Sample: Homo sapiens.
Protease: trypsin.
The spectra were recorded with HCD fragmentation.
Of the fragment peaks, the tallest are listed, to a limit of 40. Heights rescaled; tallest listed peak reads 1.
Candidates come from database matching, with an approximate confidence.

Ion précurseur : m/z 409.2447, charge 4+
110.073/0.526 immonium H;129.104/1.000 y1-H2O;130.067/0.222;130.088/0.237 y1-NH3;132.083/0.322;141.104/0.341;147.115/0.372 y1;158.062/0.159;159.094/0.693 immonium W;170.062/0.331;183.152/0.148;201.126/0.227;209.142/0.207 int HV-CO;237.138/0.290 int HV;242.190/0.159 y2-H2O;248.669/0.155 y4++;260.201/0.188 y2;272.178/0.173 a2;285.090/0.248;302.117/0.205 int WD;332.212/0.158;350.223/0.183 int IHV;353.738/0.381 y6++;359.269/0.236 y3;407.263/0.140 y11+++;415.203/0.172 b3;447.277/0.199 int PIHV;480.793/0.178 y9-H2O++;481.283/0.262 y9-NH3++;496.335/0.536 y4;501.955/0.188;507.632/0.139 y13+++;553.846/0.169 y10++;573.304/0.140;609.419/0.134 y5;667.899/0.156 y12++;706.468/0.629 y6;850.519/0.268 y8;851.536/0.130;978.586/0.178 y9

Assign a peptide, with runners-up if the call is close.
IWDLKQGSPIHVLK (99%)

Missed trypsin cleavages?
Cleavage did not occur after K5; the total is 1.

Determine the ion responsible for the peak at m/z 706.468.
At m/z 706.468: y6, corresponding to the last 6 residues (PIHVLK), charge 1+.